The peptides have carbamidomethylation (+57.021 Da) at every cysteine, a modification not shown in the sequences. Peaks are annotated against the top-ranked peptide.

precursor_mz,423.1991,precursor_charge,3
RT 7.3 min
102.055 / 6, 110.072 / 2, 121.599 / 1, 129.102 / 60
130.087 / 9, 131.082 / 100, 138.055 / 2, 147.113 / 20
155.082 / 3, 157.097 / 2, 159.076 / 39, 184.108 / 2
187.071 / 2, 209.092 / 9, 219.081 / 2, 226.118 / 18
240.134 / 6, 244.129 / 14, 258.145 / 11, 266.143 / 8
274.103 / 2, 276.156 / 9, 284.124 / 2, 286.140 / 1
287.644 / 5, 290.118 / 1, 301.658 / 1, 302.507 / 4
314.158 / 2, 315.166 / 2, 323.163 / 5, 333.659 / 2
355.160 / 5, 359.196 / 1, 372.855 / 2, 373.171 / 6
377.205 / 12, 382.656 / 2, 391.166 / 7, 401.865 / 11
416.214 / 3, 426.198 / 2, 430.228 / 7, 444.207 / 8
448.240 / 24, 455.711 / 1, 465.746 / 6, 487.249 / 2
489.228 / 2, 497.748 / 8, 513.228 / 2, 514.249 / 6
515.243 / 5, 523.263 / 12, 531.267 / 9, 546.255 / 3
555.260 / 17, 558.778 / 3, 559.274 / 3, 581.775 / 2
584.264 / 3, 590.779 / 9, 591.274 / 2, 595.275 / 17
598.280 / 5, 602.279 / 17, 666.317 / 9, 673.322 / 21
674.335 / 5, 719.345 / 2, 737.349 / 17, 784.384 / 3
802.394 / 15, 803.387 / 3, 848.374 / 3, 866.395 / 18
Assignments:
102.055 → E immonium
131.082 → a2
159.076 → b2
315.166 → int KDA
444.207 → int KDAE
546.255 → y10-H2O++
555.260 → y10++
581.775 → b11++
584.264 → b6-H2O
602.279 → b6
666.317 → y6
848.374 → y8-H2O
866.395 → y8
Suggested sequence: ASKDAENEGFLS
Confidence: about even, 40%
Other possibilities: AITQEEM[Oxidation]DSVK with an M+1 precursor, less likely, 10%; anything else, about even, 50%
The fragments do not clearly separate these candidates.

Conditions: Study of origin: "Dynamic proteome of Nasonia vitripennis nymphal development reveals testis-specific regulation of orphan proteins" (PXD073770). Sample from Nasonia vitripennis. The digesting enzyme was trypsin. The instrument was Q Exactive HF.